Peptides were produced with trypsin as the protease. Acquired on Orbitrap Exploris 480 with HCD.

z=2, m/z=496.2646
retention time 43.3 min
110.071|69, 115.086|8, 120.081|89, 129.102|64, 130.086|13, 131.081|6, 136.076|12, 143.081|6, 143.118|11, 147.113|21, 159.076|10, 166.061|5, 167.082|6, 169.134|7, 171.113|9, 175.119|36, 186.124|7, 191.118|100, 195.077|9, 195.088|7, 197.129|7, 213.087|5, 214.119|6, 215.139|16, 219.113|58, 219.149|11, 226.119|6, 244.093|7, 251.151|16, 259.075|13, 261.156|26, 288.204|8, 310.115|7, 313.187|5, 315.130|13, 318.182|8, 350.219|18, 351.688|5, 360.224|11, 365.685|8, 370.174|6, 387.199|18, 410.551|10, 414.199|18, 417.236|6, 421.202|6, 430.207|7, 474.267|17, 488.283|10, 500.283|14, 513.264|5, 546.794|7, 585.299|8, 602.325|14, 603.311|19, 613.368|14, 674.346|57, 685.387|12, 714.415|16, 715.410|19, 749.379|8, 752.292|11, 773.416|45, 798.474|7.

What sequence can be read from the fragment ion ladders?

The precursor's neutral mass is 990.515 Da, given m/z 496.2646 and charge 2+.

Take water plus a proton (19.018) as the start and read the y series from the C-terminus:
y1 147.113: +128.095 = K
y2 261.156: +114.043 = N
y3 360.224: +99.068 = V
y4 488.283: +128.059 = Q
y5 603.311: +115.028 = D
y6 674.346: +71.035 = A
y7 773.416: +99.070 = V
MH+ - last y ion: 218.11 = a gap, perhaps A + F

b series from the N-terminal end, starting value H+ (1.007):
b2 219.113: +218.106 = a gap, perhaps A + F
b3 318.182: +99.069 = V

So far the sequence reads [218.106]VADQVNK, with masses in place of the unread parts.

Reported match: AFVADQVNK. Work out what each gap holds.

218.106 Da is AF, whose residues add up to 218.106.
The whole peptide comes to 990.513 Da, against 990.515 measured.

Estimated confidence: 99%
Peak assignments: F immonium = 120.081 | y1-H2O+ = 129.102 | y1-NH3+ = 130.086 | internal VA-CO = 143.118 | y1+ = 147.113 | internal VA = 171.113 | internal VN-CO = 186.124 | a2+ = 191.118 | internal VN = 214.119 | b2+ = 219.113 | internal DQ = 244.093 | y2+ = 261.156 | internal ADQ = 315.130 | b3+ = 318.182 | y3+ = 360.224 | internal VADQ = 414.199 | y4+ = 488.283 | y5-H2O+ = 585.299 | y5+ = 603.311 | y6+ = 674.346 | y7+ = 773.416
Probably mixed in: ELHGTTHTIIPDR, charge 3, m/z 497.26; its peaks: y1+ = 175.119 | y3+ = 387.199 | y4+ = 500.283 | y5+ = 613.368 | y6+ = 714.415